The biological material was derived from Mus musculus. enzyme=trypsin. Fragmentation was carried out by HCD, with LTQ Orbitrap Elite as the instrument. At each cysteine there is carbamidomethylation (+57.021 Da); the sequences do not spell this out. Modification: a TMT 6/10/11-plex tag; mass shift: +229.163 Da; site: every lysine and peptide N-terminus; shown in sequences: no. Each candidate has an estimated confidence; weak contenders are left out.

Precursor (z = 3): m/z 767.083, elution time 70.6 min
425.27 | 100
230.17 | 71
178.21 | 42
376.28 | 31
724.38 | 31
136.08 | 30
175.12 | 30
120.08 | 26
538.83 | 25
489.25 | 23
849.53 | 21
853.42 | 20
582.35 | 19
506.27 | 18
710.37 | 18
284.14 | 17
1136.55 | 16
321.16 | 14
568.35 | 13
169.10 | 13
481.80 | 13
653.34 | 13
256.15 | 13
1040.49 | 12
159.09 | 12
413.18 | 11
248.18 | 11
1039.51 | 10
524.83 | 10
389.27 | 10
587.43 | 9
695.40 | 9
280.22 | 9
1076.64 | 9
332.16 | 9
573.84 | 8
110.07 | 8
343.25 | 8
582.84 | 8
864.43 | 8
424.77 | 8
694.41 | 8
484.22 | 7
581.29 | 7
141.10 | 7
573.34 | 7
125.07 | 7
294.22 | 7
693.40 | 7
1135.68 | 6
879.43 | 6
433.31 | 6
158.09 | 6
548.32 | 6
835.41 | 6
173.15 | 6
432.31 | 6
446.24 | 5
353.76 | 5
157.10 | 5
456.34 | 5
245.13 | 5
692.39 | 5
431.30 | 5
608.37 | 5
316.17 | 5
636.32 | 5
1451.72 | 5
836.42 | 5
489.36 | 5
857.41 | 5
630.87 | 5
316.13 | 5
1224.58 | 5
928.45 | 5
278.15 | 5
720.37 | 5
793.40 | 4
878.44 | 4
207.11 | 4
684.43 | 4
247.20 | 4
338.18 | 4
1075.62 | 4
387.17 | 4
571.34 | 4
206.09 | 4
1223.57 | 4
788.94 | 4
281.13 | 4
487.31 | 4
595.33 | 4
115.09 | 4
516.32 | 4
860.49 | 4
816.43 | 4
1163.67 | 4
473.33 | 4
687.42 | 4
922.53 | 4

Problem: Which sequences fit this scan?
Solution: KFDLNSPWEAFPAYR [99%]

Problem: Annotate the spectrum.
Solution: Imm-F = 120.08, Imm-Y = 136.08, int(PA-CO) = 141.10, y1-NH3 = 158.09, Imm-W = 159.09, int(PA) = 169.10, y1 = 175.12, intact tag = 230.17, y4-NH3^2 = 245.13, int(PW-CO) = 256.15, int(PW) = 284.14, b1^2 = 294.22, int(WE) = 316.13, int(AFP) = 316.17, y2-NH3 = 321.16, int(PAY) = 332.16, y2 = 338.18, int(WEA) = 387.17, int(PWE) = 413.18, b3^2 = 425.27, b4^2 = 481.80, int(PWEA) = 484.22, y4-NH3 = 489.25, y4 = 506.27, b5^2 = 538.83, b6-H2O^2 = 573.34, b6-NH3^2 = 573.84, b6^2 = 582.35, b1 = 587.43, b7^2 = 630.87, y5-NH3 = 636.32, y5 = 653.34, y6 = 724.38, y7-H2O = 835.41, b3 = 849.53, y7 = 853.42, y8 = 1039.51, b5 = 1076.64, a6 = 1135.68, y9 = 1136.55, b6 = 1163.67, y10 = 1223.57, y10 13C = 1224.58

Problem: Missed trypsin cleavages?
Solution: 1: after K1.

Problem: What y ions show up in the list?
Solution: y1, y2, y4, y5, y6, y7, y8, y9 and y10.

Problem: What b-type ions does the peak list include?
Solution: b1, b3, b4, b5, b6 and b7.

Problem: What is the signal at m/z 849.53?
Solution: m/z 849.53: b3, the first 3 residues (KFD), charge 1+.